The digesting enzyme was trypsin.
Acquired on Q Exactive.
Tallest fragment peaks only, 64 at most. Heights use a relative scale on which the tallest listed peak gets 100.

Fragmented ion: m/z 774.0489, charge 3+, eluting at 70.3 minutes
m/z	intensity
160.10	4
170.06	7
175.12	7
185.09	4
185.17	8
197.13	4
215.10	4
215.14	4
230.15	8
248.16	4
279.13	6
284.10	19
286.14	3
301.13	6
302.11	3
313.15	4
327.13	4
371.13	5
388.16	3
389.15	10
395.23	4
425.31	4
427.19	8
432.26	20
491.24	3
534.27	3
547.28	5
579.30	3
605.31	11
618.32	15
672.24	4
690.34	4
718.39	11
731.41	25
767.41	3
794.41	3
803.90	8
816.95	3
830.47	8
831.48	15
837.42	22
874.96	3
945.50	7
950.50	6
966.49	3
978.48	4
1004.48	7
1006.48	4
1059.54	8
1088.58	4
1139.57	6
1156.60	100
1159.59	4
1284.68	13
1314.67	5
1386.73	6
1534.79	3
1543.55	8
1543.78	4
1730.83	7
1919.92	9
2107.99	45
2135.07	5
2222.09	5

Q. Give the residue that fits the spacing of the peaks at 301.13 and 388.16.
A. Spacing 87.03 -> serine (S), residue mass 87.03.

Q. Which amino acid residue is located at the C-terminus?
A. Arginine, i.e. R.

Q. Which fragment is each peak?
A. y1 at 175.12; DV internal at 215.10; TK internal at 230.15; b2-NH3 at 284.10; ADV internal at 286.14; b2 at 301.13; WD internal at 302.11; PND internal at 327.13; b3-NH3 at 371.13; b3 at 388.16; SWD internal at 389.15; y4 at 432.26; y5 at 547.28; y6 at 618.32; b5-NH3 at 672.24; y7 at 731.41; y8 at 830.47; y9 at 945.50; y10 at 1059.54; y11-NH3 at 1139.57; y11 at 1156.60; y12 at 1284.68

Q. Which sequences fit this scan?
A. WNSWDVFTKPNDVLADVASR [firm, 99%]

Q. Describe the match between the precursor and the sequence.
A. Theory gives m/z 774.0501; the error is then -1.5 ppm.

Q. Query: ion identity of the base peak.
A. That's y11 at m/z 1156.60, in other words the last 11 residues (PNDVLADVASR), charge 1+.

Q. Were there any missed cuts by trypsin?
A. No.